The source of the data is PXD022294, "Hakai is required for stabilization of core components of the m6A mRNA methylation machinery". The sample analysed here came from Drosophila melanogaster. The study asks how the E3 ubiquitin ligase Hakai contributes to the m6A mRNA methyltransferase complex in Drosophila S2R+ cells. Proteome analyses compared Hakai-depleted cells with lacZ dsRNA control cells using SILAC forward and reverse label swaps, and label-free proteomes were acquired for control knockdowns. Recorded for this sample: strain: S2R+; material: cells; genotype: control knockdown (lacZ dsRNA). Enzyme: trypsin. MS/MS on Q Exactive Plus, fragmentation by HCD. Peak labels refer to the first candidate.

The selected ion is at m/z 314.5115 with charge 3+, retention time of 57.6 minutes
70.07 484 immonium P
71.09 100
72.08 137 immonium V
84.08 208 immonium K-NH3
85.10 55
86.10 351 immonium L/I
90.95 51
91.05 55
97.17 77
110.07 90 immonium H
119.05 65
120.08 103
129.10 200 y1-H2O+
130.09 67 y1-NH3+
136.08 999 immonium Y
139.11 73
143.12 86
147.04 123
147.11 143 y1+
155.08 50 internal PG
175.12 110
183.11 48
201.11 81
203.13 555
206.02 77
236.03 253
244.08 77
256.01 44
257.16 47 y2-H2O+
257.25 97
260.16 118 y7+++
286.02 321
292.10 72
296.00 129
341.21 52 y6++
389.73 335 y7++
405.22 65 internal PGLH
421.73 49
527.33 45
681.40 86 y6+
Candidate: YPGLHVQK
Match confidence: 90%
Close rivals: none found
PTMs: none | Elemental formula: C44H68N12O11 | Precursor error: -0.4 ppm | Explained intensity: 56% | Backbone bonds with an ion: 3 of 7 | Measured neutral mass: 940.513 Da